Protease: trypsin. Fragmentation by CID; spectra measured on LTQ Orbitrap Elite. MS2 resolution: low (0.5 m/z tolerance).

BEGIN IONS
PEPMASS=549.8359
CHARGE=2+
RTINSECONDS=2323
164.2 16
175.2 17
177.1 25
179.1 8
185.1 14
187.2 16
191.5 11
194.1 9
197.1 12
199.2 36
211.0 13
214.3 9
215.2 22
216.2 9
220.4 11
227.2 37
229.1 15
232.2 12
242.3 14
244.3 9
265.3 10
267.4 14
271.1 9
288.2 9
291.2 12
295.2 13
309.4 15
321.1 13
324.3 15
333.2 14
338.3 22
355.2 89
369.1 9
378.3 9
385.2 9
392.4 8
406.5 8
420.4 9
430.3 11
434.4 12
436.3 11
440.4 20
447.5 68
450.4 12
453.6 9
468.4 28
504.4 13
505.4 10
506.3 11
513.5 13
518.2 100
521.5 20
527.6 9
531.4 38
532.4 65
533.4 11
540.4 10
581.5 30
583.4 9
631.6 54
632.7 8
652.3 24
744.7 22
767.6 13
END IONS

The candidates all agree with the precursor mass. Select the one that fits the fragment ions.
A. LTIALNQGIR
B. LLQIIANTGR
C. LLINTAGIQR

Option B. b and y ions with a match: 3 for A, 13 for B and 3 for C.

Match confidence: 99%
Ions assigned:
  175.2 y1
  199.2 a2
  227.2 b2
  232.2 y2
  333.2 y3
  338.3 b3-NH3
  355.2 b3
  440.4 a4
  447.5 y4
  450.4 b4-H2O
  468.4 b4
  518.2 y5
  581.5 b5
  631.6 y6
  632.7 y6 isotope